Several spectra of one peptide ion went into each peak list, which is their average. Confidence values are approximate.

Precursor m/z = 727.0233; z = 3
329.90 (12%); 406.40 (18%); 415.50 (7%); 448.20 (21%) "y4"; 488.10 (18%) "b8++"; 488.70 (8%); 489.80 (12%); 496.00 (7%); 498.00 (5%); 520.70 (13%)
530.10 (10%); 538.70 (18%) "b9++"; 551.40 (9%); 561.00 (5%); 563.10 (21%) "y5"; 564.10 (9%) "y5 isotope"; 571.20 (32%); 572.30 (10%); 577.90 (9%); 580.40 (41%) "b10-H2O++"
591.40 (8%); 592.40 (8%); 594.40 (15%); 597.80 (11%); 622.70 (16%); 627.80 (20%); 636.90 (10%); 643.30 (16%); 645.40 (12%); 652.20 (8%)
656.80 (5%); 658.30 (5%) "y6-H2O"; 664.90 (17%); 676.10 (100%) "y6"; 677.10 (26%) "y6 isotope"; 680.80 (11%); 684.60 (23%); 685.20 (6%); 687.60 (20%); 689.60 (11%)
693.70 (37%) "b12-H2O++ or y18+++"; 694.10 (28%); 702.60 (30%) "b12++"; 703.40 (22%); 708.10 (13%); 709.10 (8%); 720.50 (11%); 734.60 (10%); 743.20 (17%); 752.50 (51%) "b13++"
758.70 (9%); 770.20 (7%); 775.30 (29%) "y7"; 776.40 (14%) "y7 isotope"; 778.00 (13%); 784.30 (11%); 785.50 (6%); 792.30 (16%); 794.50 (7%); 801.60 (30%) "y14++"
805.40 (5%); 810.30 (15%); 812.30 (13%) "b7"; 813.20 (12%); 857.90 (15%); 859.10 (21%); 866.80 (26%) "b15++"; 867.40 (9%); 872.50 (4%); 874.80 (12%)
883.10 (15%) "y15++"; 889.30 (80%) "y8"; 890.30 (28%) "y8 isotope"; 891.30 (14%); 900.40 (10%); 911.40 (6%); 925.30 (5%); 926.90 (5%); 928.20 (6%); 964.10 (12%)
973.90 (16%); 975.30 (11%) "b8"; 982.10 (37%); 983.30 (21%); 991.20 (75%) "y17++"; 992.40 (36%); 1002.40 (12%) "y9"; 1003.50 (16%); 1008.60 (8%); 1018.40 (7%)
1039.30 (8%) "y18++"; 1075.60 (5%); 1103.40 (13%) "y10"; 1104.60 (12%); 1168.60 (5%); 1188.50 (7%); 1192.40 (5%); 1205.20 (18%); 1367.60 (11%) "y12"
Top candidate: TPSEYPHYTTINVLDTEAK
Estimated confidence: 99%
Chemical formula: C97H147N23O34; Calculated mass: 2178.0481 Da; Bonds covered: 13 of 18; Residues whose order the peaks leave open: S3-E4, P6-H7, T16-K19

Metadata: The origin of the sample is Rattus norvegicus. Fragmentation was carried out by CID. MS2 resolution: low (0.5 m/z tolerance).